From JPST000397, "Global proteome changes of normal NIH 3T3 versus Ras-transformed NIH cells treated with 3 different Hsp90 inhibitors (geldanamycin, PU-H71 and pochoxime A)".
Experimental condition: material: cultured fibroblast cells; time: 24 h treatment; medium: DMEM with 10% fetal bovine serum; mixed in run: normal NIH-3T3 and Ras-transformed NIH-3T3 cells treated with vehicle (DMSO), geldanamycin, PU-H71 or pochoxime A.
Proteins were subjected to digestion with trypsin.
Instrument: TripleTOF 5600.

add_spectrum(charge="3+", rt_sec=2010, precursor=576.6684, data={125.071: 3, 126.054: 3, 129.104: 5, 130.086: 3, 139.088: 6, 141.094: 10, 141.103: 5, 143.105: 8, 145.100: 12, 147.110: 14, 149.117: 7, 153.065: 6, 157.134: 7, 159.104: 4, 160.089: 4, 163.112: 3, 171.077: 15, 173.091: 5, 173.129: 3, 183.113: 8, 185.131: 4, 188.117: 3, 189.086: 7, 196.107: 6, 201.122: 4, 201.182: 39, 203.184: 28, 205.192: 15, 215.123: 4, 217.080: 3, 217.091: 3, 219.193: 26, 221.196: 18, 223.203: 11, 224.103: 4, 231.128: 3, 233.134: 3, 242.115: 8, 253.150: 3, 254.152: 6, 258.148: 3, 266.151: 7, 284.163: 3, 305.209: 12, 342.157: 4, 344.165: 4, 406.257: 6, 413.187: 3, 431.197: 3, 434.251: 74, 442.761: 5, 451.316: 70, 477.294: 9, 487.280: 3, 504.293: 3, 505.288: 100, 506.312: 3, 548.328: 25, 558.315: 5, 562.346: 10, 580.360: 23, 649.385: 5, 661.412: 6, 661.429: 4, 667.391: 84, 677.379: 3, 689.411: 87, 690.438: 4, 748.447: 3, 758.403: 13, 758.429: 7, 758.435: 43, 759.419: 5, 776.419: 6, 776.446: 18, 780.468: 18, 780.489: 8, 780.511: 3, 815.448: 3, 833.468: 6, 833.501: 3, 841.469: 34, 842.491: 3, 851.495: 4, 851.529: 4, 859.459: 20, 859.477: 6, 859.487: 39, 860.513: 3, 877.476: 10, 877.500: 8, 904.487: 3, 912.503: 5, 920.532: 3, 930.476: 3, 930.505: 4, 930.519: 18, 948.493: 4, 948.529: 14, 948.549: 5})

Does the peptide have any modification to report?
Yes. What should be reported: an iTRAQ 8-plex tag on the N-terminus and an iTRAQ 8-plex tag on K11.

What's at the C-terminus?
K, that is, lysine.

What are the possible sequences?
(+304.21)-EAALSTALSEK(+304.21), probability 99%

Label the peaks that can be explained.
451.32: y_1, 580.36: y_2, 667.39: y_3, 780.47: y_4, 434.25: b_1, 505.29: b_2, 689.41: b_4, 776.45: b_5, 877.50: b_6, 948.53: b_7, 562.35: y_2-H2O, 649.39: y_3-H2O, 833.50: y_5-H2O, 487.28: b_2-H2O, 558.32: b_3-H2O, 758.44: b_5-H2O, 859.49: b_6-H2O, 930.52: b_7-H2O, 406.26: a_1, 477.29: a_2, 548.33: a_3, 748.45: a_5, 920.53: a_7, 171.08: internal ST-H2O, 173.09: internal TA, 173.13: internal LS-CO, 183.11: internal LS-H2O, 189.09: internal ST, 201.12: internal LS, 217.08: internal SE, 305.21: cleaved tag